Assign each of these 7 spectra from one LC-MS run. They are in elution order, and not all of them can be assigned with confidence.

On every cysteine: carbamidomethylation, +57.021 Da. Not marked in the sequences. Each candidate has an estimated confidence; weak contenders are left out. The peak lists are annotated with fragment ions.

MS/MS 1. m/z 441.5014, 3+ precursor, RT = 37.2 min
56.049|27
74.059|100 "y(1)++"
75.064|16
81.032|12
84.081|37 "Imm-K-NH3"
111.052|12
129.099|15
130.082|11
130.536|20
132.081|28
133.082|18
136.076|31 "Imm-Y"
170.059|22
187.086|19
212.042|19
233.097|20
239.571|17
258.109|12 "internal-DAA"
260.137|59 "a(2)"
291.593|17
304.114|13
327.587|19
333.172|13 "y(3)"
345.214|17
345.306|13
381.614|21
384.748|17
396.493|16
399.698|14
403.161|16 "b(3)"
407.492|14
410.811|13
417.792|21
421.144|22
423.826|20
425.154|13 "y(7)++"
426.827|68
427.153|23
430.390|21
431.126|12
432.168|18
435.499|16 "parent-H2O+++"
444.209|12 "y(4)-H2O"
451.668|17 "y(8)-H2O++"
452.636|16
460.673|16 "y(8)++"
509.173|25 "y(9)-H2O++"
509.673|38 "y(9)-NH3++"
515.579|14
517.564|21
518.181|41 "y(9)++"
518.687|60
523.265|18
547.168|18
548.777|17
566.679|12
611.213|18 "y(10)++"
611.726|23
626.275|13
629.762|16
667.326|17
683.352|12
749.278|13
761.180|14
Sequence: TWDAADYEGEK + a calcium ion in place of two protons (+37.947 Da) (site open)
Probability correct: 90%
Could also be: n/a
From protein: Nitrous-oxide reductase (nosZ, I3R9L6); Organism: Haloferax mediterranei; Observed mass: 1321.482 Da

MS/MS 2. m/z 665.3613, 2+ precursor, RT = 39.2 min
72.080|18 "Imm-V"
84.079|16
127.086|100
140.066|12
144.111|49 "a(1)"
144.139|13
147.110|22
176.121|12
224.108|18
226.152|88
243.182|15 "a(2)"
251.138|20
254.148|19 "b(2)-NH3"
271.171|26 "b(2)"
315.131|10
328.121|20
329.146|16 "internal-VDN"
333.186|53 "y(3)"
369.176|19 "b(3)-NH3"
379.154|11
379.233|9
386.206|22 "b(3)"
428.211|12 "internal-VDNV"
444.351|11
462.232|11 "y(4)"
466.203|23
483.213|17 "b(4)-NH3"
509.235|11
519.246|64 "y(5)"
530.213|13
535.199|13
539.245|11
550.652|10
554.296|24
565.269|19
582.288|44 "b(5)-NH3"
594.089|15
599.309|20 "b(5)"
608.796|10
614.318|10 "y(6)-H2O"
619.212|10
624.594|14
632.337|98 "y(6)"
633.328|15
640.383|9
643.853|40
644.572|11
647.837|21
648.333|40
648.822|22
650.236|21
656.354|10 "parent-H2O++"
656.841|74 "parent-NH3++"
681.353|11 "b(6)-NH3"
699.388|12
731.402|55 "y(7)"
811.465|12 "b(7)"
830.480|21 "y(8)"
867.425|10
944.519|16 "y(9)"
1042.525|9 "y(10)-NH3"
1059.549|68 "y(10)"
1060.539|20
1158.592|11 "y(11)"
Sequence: K[+43.0058]VDNVVIGEGTR
Probability correct: 85%
Could also be: [+43.0058]-KVDNVVIGEGTR (5%)
The fragments leave the site open.
Error: +2.4 ppm; From protein: Branched-chain-amino-acid aminotransferase (ilvE2, I3R1E3); Organism: Haloferax mediterranei; Observed mass: 1328.708 Da

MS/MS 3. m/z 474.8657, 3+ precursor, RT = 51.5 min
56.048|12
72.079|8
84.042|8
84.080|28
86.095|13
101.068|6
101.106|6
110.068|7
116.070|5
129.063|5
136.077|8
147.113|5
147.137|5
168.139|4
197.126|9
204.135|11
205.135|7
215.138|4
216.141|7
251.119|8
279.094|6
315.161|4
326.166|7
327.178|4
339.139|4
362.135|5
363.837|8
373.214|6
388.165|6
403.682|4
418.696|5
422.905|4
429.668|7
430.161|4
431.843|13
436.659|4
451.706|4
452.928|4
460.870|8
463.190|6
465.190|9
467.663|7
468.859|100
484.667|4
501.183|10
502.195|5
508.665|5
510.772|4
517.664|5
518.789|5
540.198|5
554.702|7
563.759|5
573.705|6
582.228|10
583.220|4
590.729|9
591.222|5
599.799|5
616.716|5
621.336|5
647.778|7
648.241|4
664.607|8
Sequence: not identified
Observed mass: 1421.575 Da

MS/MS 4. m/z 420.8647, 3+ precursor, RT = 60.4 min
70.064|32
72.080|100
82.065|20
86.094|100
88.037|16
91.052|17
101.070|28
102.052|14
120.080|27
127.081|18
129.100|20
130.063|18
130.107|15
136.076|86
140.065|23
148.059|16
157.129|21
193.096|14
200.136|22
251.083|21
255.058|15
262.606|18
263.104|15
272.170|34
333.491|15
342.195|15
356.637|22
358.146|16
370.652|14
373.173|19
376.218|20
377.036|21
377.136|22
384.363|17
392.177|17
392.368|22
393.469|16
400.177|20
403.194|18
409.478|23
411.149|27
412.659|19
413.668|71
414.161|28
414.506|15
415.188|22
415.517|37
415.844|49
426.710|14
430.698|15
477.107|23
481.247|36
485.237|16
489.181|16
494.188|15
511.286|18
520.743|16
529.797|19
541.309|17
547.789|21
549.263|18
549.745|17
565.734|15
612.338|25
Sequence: unknown
Observed mass: 1259.572 Da

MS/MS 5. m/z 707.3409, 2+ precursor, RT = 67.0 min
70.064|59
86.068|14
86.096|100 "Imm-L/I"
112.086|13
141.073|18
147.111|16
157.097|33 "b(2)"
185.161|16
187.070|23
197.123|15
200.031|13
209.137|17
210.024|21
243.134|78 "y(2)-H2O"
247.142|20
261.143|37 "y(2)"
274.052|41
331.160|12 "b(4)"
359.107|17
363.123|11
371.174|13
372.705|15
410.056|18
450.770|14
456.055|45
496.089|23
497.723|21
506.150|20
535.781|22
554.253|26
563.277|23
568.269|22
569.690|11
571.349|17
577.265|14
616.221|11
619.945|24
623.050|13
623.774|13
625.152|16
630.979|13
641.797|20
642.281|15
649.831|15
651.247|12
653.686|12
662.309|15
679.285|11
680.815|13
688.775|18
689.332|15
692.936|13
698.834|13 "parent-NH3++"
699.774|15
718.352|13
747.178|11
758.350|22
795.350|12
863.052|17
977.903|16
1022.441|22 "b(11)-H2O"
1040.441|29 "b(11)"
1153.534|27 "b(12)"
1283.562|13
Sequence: VGSSGEVTAETIEL with a sodium ion in place of a proton (+21.982 Da); the site is not settled
Probability correct: 40%
Could also be: n/a
Observed mass: 1412.667 Da

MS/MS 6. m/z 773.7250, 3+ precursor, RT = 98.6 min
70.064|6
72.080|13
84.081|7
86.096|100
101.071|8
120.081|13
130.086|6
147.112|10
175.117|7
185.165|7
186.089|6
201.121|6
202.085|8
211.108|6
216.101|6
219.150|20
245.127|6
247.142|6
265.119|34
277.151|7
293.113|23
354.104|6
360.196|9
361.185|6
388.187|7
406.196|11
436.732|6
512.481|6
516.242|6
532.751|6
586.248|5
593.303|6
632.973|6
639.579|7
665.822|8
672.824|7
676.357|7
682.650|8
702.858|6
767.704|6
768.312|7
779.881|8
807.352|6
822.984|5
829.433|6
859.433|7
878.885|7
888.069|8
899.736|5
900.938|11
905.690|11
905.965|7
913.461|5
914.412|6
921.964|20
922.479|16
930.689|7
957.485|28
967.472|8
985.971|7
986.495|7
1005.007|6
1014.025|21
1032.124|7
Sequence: unassigned
Observed mass: 2318.153 Da

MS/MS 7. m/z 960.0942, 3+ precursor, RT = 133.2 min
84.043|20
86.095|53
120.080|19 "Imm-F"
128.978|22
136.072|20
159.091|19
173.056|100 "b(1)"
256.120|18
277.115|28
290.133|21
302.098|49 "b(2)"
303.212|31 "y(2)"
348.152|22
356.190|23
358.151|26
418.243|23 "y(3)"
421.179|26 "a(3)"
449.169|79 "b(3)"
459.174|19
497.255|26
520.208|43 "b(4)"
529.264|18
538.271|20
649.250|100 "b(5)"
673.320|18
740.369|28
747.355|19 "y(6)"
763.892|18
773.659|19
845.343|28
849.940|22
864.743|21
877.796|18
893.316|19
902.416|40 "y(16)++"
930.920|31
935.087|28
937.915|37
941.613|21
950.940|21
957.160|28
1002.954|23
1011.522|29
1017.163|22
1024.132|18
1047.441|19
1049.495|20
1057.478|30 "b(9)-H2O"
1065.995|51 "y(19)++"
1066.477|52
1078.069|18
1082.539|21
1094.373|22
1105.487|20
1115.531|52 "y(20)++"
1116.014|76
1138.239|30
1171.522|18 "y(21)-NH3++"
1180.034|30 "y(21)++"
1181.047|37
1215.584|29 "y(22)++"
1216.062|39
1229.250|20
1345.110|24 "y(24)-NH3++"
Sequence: [+43.0058]-EEFAEVQQAFAAYADEFAADVDDKR
Probability correct: 40%
Could also be: n/a
Observed mass: 2877.261 Da

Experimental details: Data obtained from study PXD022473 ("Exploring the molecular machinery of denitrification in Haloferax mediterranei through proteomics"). The biological source of the sample is Haloferax mediterranei ATCC 33500. Experimental condition: strain: R-4 (ATCC 33500); material: membrane fraction (detergent micelles); genotype: wild type; treatment: anaerobic with 50 mM nitrate (denitrifying); time: 6 days anaerobic incubation; medium: 20% salt water with 0.5% yeast extract; extract: Triton X-100 solubilised membrane proteins; method: reversed-phase peptide LC, positive ESI QTOF, Auto MS/MS. Protease for the digest: trypsin. Method used for fragmentation: CID.